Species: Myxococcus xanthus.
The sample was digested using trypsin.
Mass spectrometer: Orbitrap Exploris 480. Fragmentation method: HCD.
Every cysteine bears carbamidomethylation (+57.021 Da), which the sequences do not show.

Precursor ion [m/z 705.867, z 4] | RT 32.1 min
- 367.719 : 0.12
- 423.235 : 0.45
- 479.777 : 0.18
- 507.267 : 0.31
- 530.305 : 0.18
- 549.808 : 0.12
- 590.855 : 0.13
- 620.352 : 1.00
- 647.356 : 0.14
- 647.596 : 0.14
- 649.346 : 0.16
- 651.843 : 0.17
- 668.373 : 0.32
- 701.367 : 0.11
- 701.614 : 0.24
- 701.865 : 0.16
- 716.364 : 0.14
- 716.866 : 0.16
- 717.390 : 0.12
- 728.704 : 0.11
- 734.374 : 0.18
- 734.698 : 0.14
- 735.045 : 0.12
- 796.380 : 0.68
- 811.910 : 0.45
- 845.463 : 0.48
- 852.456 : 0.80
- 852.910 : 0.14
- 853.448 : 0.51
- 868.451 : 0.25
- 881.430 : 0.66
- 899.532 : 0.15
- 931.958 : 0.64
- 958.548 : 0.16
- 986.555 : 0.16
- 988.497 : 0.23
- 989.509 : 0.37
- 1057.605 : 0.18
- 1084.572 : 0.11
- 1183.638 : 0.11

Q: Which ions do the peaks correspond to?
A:
ion	m/z
y6	668.37
y8 +PS	852.46
y9 +H	989.51
y12(2+) +ALE	651.84
y13(2+) +E	716.36
y14(2+) +C	796.38
y16(2+) +GL	881.43
y17(2+) +T	931.96
y18(2+) +L	988.50
y20(3+) +PQ	734.37
b5	507.27
b6 +I	620.35
b8 +PQ	845.46
b8(2+)	423.24
b9 +L	958.55
b9(2+)	479.78
b10(2+) +T	530.31
b11-H2O(2+)	549.81
precursor-H2O(4+)	701.37
precursor-NH3(4+)	701.61
precursor-NH3(4+) isotope	701.87
y13(2+) isotope	716.87

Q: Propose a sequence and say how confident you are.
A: LANHAIPQLTGLCEALEHPSPPGLER
Confidence: high, 99%

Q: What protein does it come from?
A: Helicase (BHS09_10710, A0AAE6KRM0), residues 516 to 541 (shared; other genes: 1).